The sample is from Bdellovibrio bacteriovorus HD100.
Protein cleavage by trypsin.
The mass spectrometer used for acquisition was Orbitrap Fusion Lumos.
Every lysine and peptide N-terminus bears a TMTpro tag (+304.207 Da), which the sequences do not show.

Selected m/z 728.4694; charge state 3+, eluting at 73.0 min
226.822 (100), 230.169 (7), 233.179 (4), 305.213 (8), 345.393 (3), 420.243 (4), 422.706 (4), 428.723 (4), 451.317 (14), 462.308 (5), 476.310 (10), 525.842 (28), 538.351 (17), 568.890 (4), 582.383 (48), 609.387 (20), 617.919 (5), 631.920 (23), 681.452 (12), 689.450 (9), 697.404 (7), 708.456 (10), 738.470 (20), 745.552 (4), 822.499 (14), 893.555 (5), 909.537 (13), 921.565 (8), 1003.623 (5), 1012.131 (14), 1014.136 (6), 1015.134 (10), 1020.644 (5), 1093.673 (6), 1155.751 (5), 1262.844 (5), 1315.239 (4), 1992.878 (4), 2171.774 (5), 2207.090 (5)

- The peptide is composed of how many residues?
  Number of residues: 12.

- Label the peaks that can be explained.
  451.317 y1 +K, 538.351 y2 +S, 609.387 y3 +A, 708.456 y4 +V, 822.499 y5 +N, 921.565 y6 +V, 1020.644 y7 +V, 420.243 b1 +D, 476.310 b3^2+ +KV, 525.842 b4^2+ +V, 582.383 b5^2+ +L, 1262.844 b6 +V, 631.920 b6^2+, 681.452 b7^2+ +V, 738.470 b8^2+ +N, 305.213 whole tag

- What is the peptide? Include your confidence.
  DKVVLVVNVASK (confidence 99%)

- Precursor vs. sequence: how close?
  The error is -0.3 ppm relative to the theoretical m/z of 728.4696.

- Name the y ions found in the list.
  y1, y2, y3, y4, y5, y6 and y7.

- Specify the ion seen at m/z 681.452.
  m/z 681.452 = b7^2+; the first 7 residues (DKVVLVV), charge 2+.

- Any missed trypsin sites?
  1, after K2.